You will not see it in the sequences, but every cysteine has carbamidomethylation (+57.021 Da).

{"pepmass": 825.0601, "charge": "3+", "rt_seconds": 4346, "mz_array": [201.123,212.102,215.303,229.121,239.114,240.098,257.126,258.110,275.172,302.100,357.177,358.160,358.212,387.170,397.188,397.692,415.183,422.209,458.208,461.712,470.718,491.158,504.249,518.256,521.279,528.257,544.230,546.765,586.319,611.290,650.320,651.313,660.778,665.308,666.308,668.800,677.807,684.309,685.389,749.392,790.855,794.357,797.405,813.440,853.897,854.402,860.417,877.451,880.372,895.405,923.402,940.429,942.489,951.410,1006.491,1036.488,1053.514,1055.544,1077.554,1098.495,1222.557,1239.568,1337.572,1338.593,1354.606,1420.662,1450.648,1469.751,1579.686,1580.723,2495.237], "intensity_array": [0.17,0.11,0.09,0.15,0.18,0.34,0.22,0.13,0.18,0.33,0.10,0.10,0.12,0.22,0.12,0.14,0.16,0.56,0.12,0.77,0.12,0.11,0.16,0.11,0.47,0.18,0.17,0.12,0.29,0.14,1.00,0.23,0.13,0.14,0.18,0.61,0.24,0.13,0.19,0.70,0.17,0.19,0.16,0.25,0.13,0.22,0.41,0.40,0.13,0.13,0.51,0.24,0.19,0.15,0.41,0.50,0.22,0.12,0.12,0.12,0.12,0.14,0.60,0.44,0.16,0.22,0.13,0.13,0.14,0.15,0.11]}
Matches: {"QQFAAHQEIGEDLEQVEVM(ox)QK": 0.99}
Mods: oxidation on M19 | Monoisotopic mass: 2472.1591 Da | Error: -0.3 ppm | Bonds covered: 12 of 20 | Observed mass: 2472.158 Da
Ion assignments:
int. DL-CO 201.123
int. DL 229.121
b2-H2O 239.114
b2-NH3 240.098
b2 257.126
int. QE 258.110
y2 275.172
int. GED 302.100
int. EQV 357.177
int. EDL 358.160
y3-CH4SO 358.212
b3-NH3 387.170
b7-H2O(2+) 397.188
int. IGED 415.183
y3 422.209
b4-NH3 458.208
b8-H2O(2+) 461.712
b8(2+) 470.718
y4-NH3 504.249
b9-H2O(2+) 518.256
y4 521.279
b5-H2O 528.257
b10-H2O(2+) 546.765
y5-CH4SO 586.319
b11-H2O(2+) 611.290
y5 650.320
b6-NH3 666.308
b12-H2O(2+) 668.800
b12(2+) 677.807
y6-CH4SO 685.389
y6 749.392
b7-NH3 794.357
b15-H2O(2+) 853.897
b15-H2O(2+) 13C 854.402
y7-NH3 860.417
y7 877.451
b8-NH3 923.402
b8 940.429
y8-CH4SO 942.489
y8 1006.491
b9-NH3 1036.488
b9 1053.514
b11-NH3 1222.557
b11 1239.568
b12-NH3 1337.572
b12 1354.606
y12 1420.662
y13-CH4SO 1469.751

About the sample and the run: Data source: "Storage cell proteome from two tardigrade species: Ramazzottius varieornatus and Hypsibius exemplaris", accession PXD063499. The study's record names Ramazzottius varieornatus and Hypsibius exemplaris. Protein digestion was performed with trypsin. Acquired on Orbitrap Exploris 480 with HCD.